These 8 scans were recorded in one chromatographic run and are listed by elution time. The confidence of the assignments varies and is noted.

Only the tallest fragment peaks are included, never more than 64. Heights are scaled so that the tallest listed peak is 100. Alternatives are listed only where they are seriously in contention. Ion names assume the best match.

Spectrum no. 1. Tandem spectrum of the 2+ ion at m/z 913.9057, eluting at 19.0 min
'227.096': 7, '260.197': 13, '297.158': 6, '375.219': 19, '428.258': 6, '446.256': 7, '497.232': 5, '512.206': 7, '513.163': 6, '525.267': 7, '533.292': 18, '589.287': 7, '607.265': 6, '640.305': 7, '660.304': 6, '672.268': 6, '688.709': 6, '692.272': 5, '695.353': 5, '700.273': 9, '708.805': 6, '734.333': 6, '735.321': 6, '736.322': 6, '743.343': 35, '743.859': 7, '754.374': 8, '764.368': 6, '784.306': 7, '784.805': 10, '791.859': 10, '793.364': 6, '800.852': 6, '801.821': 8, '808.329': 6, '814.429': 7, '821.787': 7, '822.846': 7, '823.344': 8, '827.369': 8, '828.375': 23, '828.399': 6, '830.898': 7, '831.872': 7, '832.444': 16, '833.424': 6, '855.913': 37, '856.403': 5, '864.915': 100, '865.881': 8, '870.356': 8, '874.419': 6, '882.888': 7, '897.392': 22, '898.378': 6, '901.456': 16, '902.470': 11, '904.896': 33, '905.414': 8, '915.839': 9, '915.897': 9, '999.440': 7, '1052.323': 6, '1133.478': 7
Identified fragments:
260.197: y2+
375.219: y3+
446.256: y4+
533.292: y5+
832.444: y8+
999.440: y9+
743.343: y14++
800.852: y15++
700.273: b7+
828.375: b8+
784.306: b15++
428.258: y4-H2O+
814.429: y8-H2O+
901.456: y9-H3PO4+
734.333: y14-H2O++
897.392: b9-H3PO4+
735.321: b15-H3PO4++
791.859: b16-H3PO4++
864.915: precursor-H3PO4++
904.896: precursor-H2O++
784.805: b15++ M+1
Assignment: PEDTGAEKS[Phospho]PTTSADLK 98%
Error: -0.8 ppm; Intensity explained: 54%; Bond coverage: 9 of 16; Species: Homo sapiens

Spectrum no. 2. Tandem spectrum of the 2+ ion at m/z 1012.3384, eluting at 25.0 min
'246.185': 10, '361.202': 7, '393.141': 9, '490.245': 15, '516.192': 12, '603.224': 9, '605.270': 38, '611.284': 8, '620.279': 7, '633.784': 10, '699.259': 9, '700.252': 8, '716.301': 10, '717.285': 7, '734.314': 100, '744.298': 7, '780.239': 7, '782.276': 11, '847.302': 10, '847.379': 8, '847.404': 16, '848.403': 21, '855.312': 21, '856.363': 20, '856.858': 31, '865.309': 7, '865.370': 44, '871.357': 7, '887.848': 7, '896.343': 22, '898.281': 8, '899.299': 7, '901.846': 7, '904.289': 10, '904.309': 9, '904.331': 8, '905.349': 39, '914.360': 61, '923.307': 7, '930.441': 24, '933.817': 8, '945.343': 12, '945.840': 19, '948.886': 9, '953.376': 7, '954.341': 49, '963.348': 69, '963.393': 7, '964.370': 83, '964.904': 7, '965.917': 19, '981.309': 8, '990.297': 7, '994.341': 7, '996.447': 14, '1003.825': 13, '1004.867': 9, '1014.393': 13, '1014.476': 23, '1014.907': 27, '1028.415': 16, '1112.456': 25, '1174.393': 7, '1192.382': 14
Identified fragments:
246.185: y2+
361.202: y3+
490.245: y4+
605.270: y5+
734.314: y6+
847.404: y7+
1028.415: y8+
904.309: y14++
716.301: y6-H2O+
717.285: y6-NH3+
930.441: y8-H3PO4+
1112.456: y9-NH3+
780.239: y12-H2O++
855.312: y14-H3PO4++
516.192: b5-H3PO4+
898.281: b8-H3PO4+
1192.382: b10-H3PO4+
963.348: precursor-H3PO4++
1003.825: precursor-NH3++
Assignment: ESTES[Phospho]S[Phospho]NTT[Phospho]IEDEDVK 55%; or EST[Phospho]ESS[Phospho]NTT[Phospho]IEDEDVK 20%; or EST[Phospho]ES[Phospho]SNTT[Phospho]IEDEDVK 5%
The peaks do not settle the modification site.

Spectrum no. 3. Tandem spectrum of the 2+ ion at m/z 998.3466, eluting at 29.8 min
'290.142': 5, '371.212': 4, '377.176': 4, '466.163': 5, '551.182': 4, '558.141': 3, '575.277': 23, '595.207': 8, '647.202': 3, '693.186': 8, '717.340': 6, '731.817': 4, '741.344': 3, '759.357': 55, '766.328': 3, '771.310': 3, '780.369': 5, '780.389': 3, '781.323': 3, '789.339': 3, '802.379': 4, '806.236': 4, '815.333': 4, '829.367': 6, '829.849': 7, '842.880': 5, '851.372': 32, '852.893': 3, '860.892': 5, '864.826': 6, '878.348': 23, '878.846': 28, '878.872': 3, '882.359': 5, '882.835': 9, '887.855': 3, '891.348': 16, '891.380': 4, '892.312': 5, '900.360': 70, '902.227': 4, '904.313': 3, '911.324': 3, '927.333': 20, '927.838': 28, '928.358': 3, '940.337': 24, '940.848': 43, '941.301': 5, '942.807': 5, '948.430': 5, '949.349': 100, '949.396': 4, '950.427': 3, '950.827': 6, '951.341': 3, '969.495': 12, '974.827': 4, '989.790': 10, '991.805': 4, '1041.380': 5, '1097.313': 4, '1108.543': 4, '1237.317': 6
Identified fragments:
290.142: y2+
377.176: y3+
575.277: y5+
759.357: y7+
969.495: y9+
693.186: b5+
1237.317: b9+
741.344: y7-H2O+
815.333: y14-H3PO4++
466.163: b4-H3PO4+
595.207: b5-H3PO4+
949.349: precursor-H3PO4++
Assignment: TS[Phospho]S[Phospho]KES[Phospho]S[Phospho]PIPSPTSDR 65%; or T[Phospho]SS[Phospho]KES[Phospho]S[Phospho]PIPSPTSDR 15%; or T[Phospho]S[Phospho]SKES[Phospho]S[Phospho]PIPSPTSDR 5%
The peaks do not settle the modification site.
Species: Homo sapiens

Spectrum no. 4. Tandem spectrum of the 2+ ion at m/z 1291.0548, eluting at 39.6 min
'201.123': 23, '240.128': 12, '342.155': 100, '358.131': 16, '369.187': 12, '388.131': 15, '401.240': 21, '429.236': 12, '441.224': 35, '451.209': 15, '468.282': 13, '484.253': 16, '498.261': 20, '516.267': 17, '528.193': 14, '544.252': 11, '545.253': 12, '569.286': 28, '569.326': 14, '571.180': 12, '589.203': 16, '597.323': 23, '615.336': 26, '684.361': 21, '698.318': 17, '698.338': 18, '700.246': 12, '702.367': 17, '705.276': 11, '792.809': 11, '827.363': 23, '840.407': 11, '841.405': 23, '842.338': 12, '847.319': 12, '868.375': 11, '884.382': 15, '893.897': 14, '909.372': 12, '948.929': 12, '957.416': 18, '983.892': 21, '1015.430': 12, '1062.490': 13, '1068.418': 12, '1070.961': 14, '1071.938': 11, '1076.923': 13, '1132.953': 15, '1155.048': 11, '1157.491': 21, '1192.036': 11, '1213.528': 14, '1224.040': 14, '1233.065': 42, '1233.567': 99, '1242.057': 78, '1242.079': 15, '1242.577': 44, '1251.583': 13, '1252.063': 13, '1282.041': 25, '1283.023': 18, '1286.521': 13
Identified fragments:
342.155: y2+
441.224: y3+
569.286: y4+
698.318: y5+
827.363: y6+
1157.491: y9+
1286.521: y10+
983.892: y16++
201.123: b2+
429.236: b4+
516.267: b5+
615.336: b6+
702.367: b7+
1070.961: b19++
1213.528: b21++
1068.418: y18-NH3++
1132.953: y19-NH3++
498.261: b5-H2O+
597.323: b6-H2O+
684.361: b7-H2O+
401.240: a4+
1242.079: precursor-H3PO4++
1282.041: precursor-H2O++
1242.577: precursor-H3PO4++ M+1
Assignment: SLVESVSSS[Phospho]PNKESNEEEQVWH 55%; or SLVESVSS[Phospho]SPNKESNEEEQVWH 35%; or SLVESVS[Phospho]SSPNKESNEEEQVWH 5%
The peaks do not settle the modification site.
Species: Homo sapiens

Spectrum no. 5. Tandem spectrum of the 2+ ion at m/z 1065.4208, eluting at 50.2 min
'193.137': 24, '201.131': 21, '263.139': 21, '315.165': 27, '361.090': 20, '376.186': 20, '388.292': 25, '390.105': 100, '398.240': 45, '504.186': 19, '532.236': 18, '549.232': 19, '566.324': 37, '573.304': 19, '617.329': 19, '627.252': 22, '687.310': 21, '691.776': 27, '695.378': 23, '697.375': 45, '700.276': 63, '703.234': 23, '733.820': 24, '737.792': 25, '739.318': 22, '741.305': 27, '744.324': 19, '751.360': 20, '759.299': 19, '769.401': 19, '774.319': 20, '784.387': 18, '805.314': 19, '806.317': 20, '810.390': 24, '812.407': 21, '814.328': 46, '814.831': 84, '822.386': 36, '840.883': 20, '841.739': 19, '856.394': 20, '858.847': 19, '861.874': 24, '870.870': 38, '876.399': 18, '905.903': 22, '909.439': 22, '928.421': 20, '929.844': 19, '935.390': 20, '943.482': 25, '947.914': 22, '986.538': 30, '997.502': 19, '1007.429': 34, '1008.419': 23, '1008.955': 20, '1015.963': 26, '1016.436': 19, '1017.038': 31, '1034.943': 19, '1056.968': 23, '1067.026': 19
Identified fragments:
390.105: y3+
398.240: b4+
566.324: b6+
695.378: b7+
810.390: b8+
700.276: b13++
814.328: b15++
870.870: b16++
691.776: b13-NH3++
805.314: b15-H2O++
861.874: b16-H2O++
935.390: b17-H2O++
1016.436: precursor-H3PO4++
376.186: internal DLF
814.831: b15++ M+1
Assignment: KPATPAEDDEDDDIDLFGS[Phospho] 50%

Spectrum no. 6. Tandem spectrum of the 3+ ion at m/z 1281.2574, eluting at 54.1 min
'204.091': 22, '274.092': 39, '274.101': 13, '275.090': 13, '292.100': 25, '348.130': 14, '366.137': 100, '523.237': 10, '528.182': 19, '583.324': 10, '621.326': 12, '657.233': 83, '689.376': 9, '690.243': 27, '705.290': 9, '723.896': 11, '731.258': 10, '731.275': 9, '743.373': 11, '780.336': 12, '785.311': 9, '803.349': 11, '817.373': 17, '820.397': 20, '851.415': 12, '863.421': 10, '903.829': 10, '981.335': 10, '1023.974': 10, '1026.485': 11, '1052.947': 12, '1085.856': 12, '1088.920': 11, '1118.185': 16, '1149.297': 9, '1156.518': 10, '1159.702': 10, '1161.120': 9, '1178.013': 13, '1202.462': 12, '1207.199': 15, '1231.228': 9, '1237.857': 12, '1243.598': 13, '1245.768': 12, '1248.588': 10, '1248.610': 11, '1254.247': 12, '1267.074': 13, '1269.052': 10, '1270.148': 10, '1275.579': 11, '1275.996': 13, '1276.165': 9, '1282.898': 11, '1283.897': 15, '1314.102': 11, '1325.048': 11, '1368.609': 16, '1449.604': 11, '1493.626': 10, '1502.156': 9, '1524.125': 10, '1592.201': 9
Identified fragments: -
Assignment: unknown

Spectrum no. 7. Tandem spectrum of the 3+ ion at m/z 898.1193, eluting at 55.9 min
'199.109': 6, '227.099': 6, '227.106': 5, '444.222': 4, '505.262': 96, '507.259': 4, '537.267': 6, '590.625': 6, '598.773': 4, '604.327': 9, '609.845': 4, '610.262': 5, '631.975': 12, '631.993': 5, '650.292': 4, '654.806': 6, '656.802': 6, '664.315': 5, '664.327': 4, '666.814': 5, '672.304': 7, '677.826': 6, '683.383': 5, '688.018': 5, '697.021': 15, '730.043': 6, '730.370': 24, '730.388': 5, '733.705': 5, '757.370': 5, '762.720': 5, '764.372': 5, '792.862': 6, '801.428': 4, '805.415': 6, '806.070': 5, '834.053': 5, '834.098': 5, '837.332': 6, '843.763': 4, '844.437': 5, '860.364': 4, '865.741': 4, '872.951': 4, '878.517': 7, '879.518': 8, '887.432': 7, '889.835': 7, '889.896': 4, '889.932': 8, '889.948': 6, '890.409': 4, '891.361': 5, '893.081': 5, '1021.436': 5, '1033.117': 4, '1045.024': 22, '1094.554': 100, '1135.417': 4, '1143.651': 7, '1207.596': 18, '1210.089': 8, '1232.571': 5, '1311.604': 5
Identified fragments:
505.262: y4+
604.327: y5+
1045.024: b20++
1094.554: b21++
1207.596: b23++
792.862: b15-NH3++
889.932: b17-NH3++
Assignment: HLQPHS[Phospho]PPAPPAPPPPPPPVVPELF 25%

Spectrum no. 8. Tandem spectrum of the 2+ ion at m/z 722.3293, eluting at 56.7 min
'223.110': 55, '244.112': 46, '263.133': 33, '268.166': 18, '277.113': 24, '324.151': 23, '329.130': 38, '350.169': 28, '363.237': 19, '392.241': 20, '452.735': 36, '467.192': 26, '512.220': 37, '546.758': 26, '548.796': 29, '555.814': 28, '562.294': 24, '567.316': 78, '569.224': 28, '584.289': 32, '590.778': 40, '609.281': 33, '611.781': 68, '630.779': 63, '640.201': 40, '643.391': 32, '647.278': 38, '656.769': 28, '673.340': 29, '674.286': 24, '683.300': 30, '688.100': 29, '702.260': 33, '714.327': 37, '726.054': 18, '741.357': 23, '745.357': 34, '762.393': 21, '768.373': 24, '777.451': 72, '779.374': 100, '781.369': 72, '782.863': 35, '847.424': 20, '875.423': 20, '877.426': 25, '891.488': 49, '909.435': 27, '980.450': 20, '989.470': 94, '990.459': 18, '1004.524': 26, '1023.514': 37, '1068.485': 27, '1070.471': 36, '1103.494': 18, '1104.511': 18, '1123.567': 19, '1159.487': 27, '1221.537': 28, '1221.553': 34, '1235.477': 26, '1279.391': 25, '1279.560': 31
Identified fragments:
223.110: y2+
324.151: y3+
512.220: y5+
779.374: y8+
467.192: b4+
875.423: b8+
989.470: b10+
1221.553: b12+
268.166: b3-H2O+
567.316: b6-H3PO4+
647.278: b6-H2O+
777.451: b8-H3PO4+
891.488: b10-H3PO4+
1123.567: b12-H3PO4+
673.340: precursor-H3PO4++
Assignment: LTAT[Phospho]PTPLGGMTGF 85%; or LT[Phospho]ATPTPLGGMTGF 10%
The peaks do not settle the modification site.
Error: -5.3 ppm; Intensity explained: 31%; Bond coverage: 7 of 13; Species: Homo sapiens

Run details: Origin (species): Homo sapiens. The protease here was trypsin. Data acquired on autoflex.